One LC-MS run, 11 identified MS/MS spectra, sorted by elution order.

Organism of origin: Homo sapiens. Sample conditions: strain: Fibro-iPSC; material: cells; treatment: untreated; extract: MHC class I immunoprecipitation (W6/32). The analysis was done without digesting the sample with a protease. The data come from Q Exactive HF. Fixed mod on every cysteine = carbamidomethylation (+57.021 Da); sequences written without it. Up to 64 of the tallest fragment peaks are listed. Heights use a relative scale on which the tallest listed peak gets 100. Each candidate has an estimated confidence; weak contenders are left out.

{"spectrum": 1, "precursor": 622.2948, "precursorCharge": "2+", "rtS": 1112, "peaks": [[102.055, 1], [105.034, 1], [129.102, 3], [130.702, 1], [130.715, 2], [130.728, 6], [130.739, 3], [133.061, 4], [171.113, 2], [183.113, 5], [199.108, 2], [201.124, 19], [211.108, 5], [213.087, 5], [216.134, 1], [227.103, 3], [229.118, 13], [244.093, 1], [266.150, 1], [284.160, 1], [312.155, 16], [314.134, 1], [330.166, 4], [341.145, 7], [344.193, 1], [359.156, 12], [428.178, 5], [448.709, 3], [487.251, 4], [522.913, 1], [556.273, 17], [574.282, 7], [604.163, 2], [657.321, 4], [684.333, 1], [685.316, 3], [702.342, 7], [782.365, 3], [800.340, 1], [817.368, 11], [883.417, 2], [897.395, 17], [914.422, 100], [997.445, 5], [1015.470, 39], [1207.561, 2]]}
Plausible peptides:
* EVTPDQSKPEN 99%
Bonds covered: 8 of 10
From protein: Protein Mis18-beta (OIP5, O43482)
Position in protein: 219-229
Order taken from the database: E1-V2, P9-E10
Peak annotations: a1 at 102.06, y1 at 133.06, internal TP-CO at 171.11, internal TP at 199.11, a2 at 201.12, b2-H2O at 211.11, internal PD at 213.09, internal SK at 216.13, internal PE at 227.10, b2 at 229.12, y2-H2O at 244.09, b3-H2O at 312.16, internal TPD at 314.13, b3 at 330.17, y3-H2O at 341.15, internal QSK at 344.19, y3 at 359.16, internal PDQS at 428.18, y8-H2O++ at 448.71, y4 at 487.25, internal PDQSK at 556.27, y5 at 574.28, y6-H2O at 684.33, y6-NH3 at 685.32, y6 at 702.34, y7-NH3 at 800.34, y7 at 817.37, y8-NH3 at 897.40, y8 at 914.42, y9 at 1015.47

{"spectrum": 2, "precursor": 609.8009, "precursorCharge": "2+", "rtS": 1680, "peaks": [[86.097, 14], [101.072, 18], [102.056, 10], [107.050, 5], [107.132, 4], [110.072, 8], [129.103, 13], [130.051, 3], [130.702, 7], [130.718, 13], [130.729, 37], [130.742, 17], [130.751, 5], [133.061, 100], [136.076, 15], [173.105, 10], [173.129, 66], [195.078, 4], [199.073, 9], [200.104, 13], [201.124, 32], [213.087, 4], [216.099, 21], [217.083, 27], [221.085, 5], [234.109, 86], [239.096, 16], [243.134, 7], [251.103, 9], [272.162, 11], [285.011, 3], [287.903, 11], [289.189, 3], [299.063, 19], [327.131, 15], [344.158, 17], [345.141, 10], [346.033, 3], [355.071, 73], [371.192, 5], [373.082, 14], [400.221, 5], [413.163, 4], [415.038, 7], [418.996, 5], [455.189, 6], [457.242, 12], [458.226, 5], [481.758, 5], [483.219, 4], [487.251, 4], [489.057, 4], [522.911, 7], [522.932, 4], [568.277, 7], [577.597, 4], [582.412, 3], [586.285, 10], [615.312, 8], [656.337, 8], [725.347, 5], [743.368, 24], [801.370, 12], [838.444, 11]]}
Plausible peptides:
* TVAQSQQLETN 99%
Bonds covered: 8 of 10
From protein: Replication factor C subunit 3 (RFC3, P40938)
Position in protein: 114-124
Order taken from the database: T1-V2, L8-E9
Peak annotations: immonium L/I at 86.10, immonium Q at 101.07, immonium E at 102.06, y1 at 133.06, a2 at 173.13, internal AQ at 200.10, b2 at 201.12, y2-H2O at 216.10, y2-NH3 at 217.08, y2 at 234.11, internal LE at 243.13, b3 at 272.16, internal QSQ at 344.16, y3-H2O at 345.14, internal QLE at 371.19, b4 at 400.22, internal SQQL at 457.24, y4-H2O at 458.23, b5 at 487.25, y5-H2O at 586.29, b6 at 615.31, b7 at 743.37, y7-H2O at 801.37, b8-H2O at 838.44

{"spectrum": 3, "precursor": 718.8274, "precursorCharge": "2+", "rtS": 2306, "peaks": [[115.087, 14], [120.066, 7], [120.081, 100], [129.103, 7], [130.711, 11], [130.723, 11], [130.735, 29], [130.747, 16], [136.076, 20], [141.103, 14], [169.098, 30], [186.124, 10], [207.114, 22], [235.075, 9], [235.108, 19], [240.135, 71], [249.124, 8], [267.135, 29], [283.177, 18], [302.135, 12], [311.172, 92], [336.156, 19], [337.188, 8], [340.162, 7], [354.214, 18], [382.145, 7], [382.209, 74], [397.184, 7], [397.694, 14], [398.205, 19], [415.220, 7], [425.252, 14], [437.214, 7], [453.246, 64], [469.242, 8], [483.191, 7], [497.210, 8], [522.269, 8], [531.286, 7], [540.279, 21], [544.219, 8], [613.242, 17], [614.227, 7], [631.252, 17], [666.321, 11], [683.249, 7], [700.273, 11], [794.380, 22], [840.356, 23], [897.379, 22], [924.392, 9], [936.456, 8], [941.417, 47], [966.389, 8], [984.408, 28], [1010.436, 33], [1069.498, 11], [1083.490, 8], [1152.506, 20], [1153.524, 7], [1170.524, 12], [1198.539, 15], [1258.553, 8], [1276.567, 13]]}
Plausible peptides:
* AAPAAASGPNQM[Oxidation]SFT 99%
Bonds covered: 10 of 14
From protein: ATP synthase F(1) complex subunit delta, mitochondrial (ATP5F1D, P30049)
Position in protein: 27-41
Order taken from the database: A1-P3, P9-Q11
Peak annotations: a2 at 115.09, y1 at 120.07, immonium F at 120.08, internal AP-CO at 141.10, internal AP at 169.10, internal SF-CO at 207.11, internal M[Oxidation]S at 235.08, internal SF at 235.11, b3 at 240.14, y2-H2O at 249.12, y2 at 267.14, a4 at 283.18, b4 at 311.17, y3-H2O at 336.16, internal PNQ at 340.16, a5 at 354.21, internal M[Oxidation]SF at 382.15, b5 at 382.21, internal GPNQ at 397.18, internal PAAAS at 398.21, a6 at 425.25, b6 at 453.25, y4-H2O at 483.19, b7-H2O at 522.27, b7 at 540.28, y7 at 840.36, y8 at 897.38, b11 at 936.46, y9 at 984.41, b12 at 1083.49, b13-H2O at 1152.51, b13 at 1170.52, y13-H2O at 1276.57

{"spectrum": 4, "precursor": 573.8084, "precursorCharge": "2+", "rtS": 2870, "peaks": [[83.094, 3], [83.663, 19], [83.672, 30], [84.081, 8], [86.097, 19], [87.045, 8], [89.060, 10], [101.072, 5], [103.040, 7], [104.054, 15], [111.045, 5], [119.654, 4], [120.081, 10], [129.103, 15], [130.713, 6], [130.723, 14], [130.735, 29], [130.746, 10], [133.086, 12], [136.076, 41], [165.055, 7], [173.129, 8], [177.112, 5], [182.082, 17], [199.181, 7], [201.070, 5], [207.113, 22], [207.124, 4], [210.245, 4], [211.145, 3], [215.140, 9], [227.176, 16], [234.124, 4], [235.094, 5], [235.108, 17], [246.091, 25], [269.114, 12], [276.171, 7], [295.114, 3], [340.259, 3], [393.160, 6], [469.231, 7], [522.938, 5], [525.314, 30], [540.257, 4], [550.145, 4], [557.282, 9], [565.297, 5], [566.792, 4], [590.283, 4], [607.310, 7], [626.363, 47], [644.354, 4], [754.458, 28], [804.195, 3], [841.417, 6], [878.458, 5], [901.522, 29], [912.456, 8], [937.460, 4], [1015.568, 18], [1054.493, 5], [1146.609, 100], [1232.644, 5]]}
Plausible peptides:
* MNFKTPRGPV 99%
Bonds covered: 6 of 9
From protein: Small ribosomal subunit protein eS17 (RPS17, P08708)
Position in protein: 126-135
Order taken from the database: P6-G8, P9-V10
Peak annotations: immonium K-NH3 at 84.08, immonium M at 104.05, immonium F at 120.08, y2 at 215.14, b2 at 246.09, b3 at 393.16, y5 at 525.31, precursor-NH3++ at 565.30, y6 at 626.36, y7 at 754.46, y8 at 901.52, y9 at 1015.57, precursor at 1146.61

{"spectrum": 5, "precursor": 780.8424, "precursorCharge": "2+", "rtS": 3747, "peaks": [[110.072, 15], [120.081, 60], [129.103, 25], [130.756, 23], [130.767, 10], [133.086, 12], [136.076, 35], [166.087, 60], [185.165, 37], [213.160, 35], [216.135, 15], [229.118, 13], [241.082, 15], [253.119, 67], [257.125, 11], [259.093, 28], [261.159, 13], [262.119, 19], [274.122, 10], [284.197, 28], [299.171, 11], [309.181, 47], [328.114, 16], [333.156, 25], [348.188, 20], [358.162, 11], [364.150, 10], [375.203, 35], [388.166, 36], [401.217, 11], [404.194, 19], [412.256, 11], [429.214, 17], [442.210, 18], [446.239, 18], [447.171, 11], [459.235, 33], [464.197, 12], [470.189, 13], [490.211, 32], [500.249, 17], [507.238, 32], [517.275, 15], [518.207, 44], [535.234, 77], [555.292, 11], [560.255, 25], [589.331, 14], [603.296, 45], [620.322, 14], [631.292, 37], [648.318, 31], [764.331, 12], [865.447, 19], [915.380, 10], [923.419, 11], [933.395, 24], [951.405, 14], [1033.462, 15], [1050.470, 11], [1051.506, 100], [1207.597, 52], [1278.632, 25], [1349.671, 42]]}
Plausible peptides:
* EETQYQTAVEESF 90%
Bonds covered: 5 of 12
From protein: E3 ubiquitin-protein ligase RNF138 (RNF138, Q8WVD3)
Position in protein: 229-241
Order taken from the database: T3-A8
Peak annotations: immonium F at 120.08, immonium Y at 136.08, y1 at 166.09, b2-H2O at 241.08, y2 at 253.12, b2 at 259.09, internal VEE at 358.16, y3-H2O at 364.15, b4-H2O at 470.19, b8-H2O at 933.40, b8 at 951.41, b9 at 1050.47
Probably mixed in: IVAAGVGEFEAGISKN (2+, m/z 781.42): b2 at 213.16, b3 at 284.20, y3 at 348.19, b5 at 412.26, y6 at 589.33, y8 at 865.45, y10 at 1051.51, y12 at 1207.60, y13 at 1278.63, y14 at 1349.67

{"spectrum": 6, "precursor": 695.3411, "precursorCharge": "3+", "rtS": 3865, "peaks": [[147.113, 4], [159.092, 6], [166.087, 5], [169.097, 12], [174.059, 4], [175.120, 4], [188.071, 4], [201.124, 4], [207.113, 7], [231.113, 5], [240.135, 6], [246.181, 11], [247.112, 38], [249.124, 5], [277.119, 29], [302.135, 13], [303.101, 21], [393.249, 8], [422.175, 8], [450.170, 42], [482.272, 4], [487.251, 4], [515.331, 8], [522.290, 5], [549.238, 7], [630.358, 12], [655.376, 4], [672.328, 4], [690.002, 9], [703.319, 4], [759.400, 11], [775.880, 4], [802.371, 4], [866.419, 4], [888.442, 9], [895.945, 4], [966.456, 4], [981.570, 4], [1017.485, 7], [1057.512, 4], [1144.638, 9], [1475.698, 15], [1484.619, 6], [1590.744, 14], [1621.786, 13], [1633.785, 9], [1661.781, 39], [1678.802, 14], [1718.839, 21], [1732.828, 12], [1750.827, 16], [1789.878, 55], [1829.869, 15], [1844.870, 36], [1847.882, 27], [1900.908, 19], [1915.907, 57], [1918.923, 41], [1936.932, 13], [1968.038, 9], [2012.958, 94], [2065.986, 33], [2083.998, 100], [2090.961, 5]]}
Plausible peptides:
* APAGGKASWGADRSYWKEF 90%
Bonds covered: 8 of 18
From protein: Semaphorin-4B (SEMA4B, Q9NPR2)
Position in protein: 700-718
Order taken from the database: G4-K6, A7-Y15
Peak annotations: immonium W at 159.09, y1 at 166.09, b2 at 169.10, b3 at 240.14, y2-H2O at 277.12, b6 at 482.27, b10-NH3 at 866.42, b15 at 1475.70, a16 at 1633.79, b16 at 1661.78, b17 at 1789.88, y16 at 1844.87, b18-H2O at 1900.91, y17 at 1915.91, b18 at 1918.92, y18 at 2012.96, precursor at 2084.00

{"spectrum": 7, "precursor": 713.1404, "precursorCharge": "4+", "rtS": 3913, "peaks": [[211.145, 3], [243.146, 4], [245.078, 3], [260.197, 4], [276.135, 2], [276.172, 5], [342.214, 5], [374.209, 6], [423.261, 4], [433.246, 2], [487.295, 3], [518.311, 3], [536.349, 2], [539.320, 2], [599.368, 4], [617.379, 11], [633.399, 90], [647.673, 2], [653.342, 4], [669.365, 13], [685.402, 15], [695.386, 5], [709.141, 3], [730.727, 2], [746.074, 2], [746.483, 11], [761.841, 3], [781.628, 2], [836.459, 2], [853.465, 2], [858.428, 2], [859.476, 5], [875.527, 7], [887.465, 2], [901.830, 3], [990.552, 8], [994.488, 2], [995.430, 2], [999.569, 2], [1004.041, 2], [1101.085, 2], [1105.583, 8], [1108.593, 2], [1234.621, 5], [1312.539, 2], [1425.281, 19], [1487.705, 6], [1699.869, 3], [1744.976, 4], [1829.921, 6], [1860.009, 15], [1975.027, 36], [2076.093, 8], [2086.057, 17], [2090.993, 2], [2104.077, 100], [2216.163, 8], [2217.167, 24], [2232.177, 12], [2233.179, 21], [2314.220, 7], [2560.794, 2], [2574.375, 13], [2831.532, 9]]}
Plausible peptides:
* FKNKVPEKQKLFQEDDEIPLYLK 99%
Bonds covered: 14 of 22
From protein: Cytochrome c oxidase subunit 7A2, mitochondrial (COX7A2, P14406)
Position in protein: 24-46
Order taken from the database: F1-K2, N3-K4, P6-E7, K8-Q13
Peak annotations: internal IP at 211.15, internal KN at 243.15, internal ED at 245.08, y2 at 260.20, internal FQ at 276.14, b2 at 276.17, internal NKV at 342.21, internal PLY at 374.21, y3 at 423.26, internal IPLY at 487.30, b4 at 518.31, y4 at 536.35, b13+++ at 539.32, b5-H2O at 599.37, b5 at 617.38, y5 at 633.40, y6 at 746.48, y7 at 875.53, b22+++ at 901.83, y8 at 990.55, y16++ at 1004.04, y9 at 1105.58, y18-NH3++ at 1108.59, y10 at 1234.62, precursor++ at 1425.28, b14 at 1744.98, b15 at 1860.01, b16 at 1975.03, a17 at 2076.09, b17-H2O at 2086.06, b17 at 2104.08, y18-NH3 at 2216.16, b18 at 2217.17, y18 at 2233.18, b19 at 2314.22, y21 at 2574.38

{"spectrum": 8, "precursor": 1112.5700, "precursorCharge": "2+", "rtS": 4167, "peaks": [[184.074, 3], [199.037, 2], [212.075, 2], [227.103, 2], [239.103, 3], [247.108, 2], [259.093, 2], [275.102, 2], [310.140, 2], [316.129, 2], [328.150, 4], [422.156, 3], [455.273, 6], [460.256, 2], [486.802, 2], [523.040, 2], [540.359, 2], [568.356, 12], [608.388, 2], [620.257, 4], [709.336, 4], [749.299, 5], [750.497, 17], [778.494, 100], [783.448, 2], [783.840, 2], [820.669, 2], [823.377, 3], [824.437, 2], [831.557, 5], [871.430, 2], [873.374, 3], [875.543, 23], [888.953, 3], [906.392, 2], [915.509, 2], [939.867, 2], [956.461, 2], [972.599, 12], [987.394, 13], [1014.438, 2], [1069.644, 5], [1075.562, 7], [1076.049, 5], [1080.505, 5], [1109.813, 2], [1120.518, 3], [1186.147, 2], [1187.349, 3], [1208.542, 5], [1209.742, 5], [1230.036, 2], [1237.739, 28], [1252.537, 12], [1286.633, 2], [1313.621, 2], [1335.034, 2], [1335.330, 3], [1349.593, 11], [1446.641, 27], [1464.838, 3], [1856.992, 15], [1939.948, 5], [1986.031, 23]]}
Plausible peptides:
* GIQRIPLPPPPAPETYEEYG 90%
Bonds covered: 9 of 19
From protein: KH domain-containing, RNA-binding, signal transduction-associated protein 1 (KHDRBS1, Q07666)
Position in protein: 351-370
Order taken from the database: G1-R4, P6-L7, P11-A12, P13-E17, Y19-G20
Peak annotations: internal PE at 227.10, y2 at 239.10, internal EE at 259.09, internal PET-H2O at 310.14, internal PET at 328.15, internal YEE at 422.16, b4 at 455.27, internal PPPPA at 460.26, a5 at 540.36, b5 at 568.36, internal PETYE at 620.26, internal PETYEE at 749.30, a7 at 750.50, b7 at 778.49, b8 at 875.54, b9 at 972.60, y8 at 987.39, b10 at 1069.64, a12 at 1209.74, b12 at 1237.74, y11 at 1252.54, y12 at 1349.59, y13 at 1446.64, b17 at 1856.99, b18 at 1986.03

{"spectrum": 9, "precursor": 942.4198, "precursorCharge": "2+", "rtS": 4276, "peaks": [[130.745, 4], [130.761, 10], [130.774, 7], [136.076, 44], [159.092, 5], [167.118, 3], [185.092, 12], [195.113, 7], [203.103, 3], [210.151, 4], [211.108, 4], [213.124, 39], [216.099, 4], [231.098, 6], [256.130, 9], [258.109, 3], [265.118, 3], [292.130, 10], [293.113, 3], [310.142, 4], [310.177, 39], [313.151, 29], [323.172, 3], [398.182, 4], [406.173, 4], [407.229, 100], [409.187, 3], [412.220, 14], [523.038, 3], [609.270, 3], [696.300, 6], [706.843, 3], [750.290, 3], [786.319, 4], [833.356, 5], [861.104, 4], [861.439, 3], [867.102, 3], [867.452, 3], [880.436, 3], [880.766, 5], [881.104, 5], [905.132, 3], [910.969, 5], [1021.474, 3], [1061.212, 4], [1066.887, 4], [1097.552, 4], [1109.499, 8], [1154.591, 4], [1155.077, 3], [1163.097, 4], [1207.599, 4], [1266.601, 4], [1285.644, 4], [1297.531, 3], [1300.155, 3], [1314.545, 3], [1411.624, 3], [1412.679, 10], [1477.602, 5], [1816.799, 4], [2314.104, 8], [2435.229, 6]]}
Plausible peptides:
* YQNPWNYGQYYPPPP 90%
Bonds covered: 6 of 14
From protein: Pre-mRNA-processing factor 39 (PRPF39, Q86UA1)
Position in protein: 654-668
Order taken from the database: Y1-Q2, P4-Y10
Peak annotations: immonium Y at 136.08, immonium W at 159.09, y2-H2O at 195.11, y2 at 213.12, b2 at 292.13, y3 at 310.18, internal NPW at 398.18, b3 at 406.17, y4 at 407.23, b6-NH3 at 786.32, b10-NH3 at 1297.53, b10 at 1314.55

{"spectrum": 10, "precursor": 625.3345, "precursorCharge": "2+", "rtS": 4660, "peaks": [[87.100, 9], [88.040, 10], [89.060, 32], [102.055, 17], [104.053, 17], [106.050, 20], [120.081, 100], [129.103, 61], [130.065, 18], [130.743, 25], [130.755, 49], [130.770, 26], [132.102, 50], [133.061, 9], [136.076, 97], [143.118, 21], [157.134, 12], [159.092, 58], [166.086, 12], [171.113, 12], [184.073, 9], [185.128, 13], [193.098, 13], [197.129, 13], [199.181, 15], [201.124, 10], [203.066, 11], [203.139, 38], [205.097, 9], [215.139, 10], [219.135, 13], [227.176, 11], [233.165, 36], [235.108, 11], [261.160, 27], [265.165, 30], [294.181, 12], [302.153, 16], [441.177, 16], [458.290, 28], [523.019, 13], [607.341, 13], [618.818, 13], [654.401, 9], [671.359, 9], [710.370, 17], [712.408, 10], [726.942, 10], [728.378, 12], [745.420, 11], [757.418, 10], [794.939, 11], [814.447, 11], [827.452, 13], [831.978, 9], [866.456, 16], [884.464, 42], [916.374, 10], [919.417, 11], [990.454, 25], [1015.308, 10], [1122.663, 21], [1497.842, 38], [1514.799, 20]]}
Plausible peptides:
* VAMLGAGAGVGYAL 99%
Bonds covered: 8 of 13
From protein: Ubiquinol-cytochrome-c reductase complex assembly factor 3 (UQCC3, Q6UW78)
Position in protein: 11-24
Order taken from the database: V1-A2, L4-A8
Peak annotations: immonium M at 104.05, y1 at 132.10, immonium Y at 136.08, a2 at 143.12, b2 at 171.11, y2-H2O at 185.13, y2 at 203.14, b3 at 302.15, b8 at 671.36, b9-H2O at 710.37, b9 at 728.38, b10 at 827.45, b11-H2O at 866.46, b11 at 884.46

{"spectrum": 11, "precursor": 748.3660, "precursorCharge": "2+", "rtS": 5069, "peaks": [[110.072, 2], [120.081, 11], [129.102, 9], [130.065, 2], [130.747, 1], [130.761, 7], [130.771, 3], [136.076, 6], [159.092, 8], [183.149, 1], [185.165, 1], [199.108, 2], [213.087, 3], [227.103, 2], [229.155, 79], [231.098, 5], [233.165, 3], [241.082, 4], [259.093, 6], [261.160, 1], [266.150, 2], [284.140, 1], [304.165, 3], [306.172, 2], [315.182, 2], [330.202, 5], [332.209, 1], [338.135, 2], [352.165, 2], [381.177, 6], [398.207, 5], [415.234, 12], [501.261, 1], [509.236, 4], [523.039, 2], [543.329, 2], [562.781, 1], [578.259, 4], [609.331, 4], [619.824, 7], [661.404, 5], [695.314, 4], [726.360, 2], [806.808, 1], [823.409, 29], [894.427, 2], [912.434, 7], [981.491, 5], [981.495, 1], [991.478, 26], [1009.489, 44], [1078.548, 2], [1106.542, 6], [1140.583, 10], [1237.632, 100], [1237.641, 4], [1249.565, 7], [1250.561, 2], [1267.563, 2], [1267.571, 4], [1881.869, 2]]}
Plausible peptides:
* EEPPADQWKWPI 90%
Bonds covered: 5 of 11
From protein: NADH dehydrogenase [ubiquinone] 1 alpha subcomplex subunit 5 (NDUFA5, Q16718)
Position in protein: 105-116
Order taken from the database: P4-W8, P11-I12
Peak annotations: immonium W at 159.09, internal EP-CO at 199.11, internal EP at 227.10, y2 at 229.16, a2 at 231.10, b2-H2O at 241.08, b2 at 259.09, internal PPA at 266.15, internal WP at 284.14, internal WK at 315.18, b3-H2O at 338.14, internal PPAD at 381.18, y3 at 415.23, internal WKW at 501.26, internal PPADQ at 509.24, y4 at 543.33, internal PPADQW at 695.31, internal PADQWK at 726.36, y9 at 1140.58, y10 at 1237.63, b10-H2O at 1249.57, b10-H2O iso1 at 1250.56, b10 at 1267.57